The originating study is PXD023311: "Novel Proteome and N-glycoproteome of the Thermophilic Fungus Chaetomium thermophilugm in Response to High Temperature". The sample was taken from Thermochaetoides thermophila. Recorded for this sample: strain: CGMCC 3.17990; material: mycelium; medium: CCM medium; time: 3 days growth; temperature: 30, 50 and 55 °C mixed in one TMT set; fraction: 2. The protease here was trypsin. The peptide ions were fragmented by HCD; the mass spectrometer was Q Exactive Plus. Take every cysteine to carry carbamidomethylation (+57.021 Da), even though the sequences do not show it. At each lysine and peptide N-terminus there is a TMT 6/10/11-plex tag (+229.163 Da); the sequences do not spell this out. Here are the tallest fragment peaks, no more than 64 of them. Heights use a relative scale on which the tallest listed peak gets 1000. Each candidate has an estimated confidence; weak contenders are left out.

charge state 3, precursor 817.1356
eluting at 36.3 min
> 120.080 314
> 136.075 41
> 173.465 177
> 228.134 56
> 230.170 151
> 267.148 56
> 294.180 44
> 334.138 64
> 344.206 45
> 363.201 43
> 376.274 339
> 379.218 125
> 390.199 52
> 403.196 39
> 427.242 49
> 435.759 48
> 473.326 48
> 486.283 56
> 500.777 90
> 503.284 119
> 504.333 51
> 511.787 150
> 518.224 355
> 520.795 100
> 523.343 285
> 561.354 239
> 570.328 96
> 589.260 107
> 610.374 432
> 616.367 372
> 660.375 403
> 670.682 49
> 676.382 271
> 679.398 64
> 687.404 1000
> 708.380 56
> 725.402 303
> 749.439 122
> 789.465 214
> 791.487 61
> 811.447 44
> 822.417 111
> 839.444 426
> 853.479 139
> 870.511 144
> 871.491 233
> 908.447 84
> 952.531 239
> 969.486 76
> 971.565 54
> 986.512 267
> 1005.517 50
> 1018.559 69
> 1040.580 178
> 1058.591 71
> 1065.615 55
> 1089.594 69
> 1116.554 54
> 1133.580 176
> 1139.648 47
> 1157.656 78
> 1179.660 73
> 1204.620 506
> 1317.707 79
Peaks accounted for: 376.274: y(1), 504.333: y(2), 561.354: y(3), 676.382: y(4), 789.465: y(5), 952.531: y(6), 1065.615: y(7), 1179.660: y(8), 660.375: b(4), 870.511: b(6), 971.565: b(7), 1058.591: b(8), 1157.656: b(9), 687.404: y(10)-H2O(2+), 1040.580: b(8)-H2O, 1139.648: b(9)-H2O, 136.075: imm Y, 230.170: whole tag
Likeliest peptide: STLEPLTSVLNLYLDGQK
Match probability: 99%
Lower-ranked matches: none in contention
Formula: C105[13C]8H187N23[15N]2O34 | Calculated monoisotopic mass: 2448.3881 Da | Mass error: -1.3 ppm | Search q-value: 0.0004 | Protein's organism: Chaetomium thermophilum